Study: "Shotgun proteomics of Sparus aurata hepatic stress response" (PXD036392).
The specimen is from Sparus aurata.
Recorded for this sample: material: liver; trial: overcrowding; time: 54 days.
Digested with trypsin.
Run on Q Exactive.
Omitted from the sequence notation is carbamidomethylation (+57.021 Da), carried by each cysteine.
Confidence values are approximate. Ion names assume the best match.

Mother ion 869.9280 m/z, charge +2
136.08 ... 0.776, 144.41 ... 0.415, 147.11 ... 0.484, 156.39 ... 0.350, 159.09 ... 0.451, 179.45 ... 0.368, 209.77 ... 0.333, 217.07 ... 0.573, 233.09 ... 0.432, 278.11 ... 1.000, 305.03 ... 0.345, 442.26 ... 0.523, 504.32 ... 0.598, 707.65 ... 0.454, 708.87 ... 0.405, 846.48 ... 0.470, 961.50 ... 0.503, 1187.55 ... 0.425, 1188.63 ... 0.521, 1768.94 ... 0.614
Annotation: imm Y 136.08 | y1 147.11 | imm W 159.09 | b2 278.11 | y4 504.32 | y7 846.48 | y8 961.50 | y10 1188.63
Ranking:
1) YNSWNIDNDIMLIK (fairly high)
PTMs: none | Elemental formula: C78H119N19O24S | Calculated monoisotopic mass: 1737.8396 Da | Precursor error: +1.1 ppm | Explained intensity: 48% | Bond coverage: 6 of 13 | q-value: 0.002 | Precursor neutral mass: 1737.841 Da | Order not shown by the fragments: Y1-N2, S3-W4, N5-I6, N8-I10, M11-I13